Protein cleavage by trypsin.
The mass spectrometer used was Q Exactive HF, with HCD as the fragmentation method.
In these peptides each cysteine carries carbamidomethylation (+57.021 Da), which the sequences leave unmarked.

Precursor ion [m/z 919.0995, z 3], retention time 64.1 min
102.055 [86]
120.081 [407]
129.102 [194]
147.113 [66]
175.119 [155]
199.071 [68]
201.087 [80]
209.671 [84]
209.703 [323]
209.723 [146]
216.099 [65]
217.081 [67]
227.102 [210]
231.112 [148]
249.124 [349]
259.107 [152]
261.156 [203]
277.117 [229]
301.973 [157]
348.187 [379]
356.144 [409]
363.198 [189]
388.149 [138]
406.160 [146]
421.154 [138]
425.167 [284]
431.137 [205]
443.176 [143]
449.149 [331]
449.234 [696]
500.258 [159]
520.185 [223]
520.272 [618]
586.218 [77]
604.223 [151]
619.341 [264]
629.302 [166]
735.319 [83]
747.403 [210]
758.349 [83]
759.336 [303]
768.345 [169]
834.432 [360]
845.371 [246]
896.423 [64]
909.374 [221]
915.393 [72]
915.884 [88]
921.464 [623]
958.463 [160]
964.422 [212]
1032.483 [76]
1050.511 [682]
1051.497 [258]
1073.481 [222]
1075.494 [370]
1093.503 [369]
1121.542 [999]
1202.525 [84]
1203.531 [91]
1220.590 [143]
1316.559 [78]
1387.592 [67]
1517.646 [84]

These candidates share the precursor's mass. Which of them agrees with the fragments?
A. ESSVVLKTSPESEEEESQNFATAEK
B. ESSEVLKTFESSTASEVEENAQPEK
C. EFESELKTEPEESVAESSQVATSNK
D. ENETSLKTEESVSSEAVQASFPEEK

C
Matched ions (b and y): 2 for A, 2 for B, 17 for C and 2 for D.

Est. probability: 99%
Identified fragments:
- 102.055: a1
- 120.081: Imm-F
- 129.102: y1-H2O
- 147.113: y1
- 199.071: ES-H2O internal
- 201.087: AE internal
- 216.099: SQ internal
- 217.081: ES internal
- 227.102: EP internal
- 249.124: a2
- 259.107: b2-H2O
- 261.156: y2
- 277.117: b2
- 348.187: y3
- 356.144: EPE internal
- 388.149: b3-H2O
- 406.160: b3
- 443.176: PEES internal
- 449.234: y4
- 520.272: y5
- 604.223: b5-H2O
- 619.341: y6
- 735.319: b6
- 747.403: y7
- 759.336: b13-H2O^2
- 768.345: b13^2
- 834.432: y8
- 896.423: y17^2
- 921.464: y9
- 1050.511: y10
- 1075.494: b9-H2O
- 1093.503: b9
- 1121.542: y11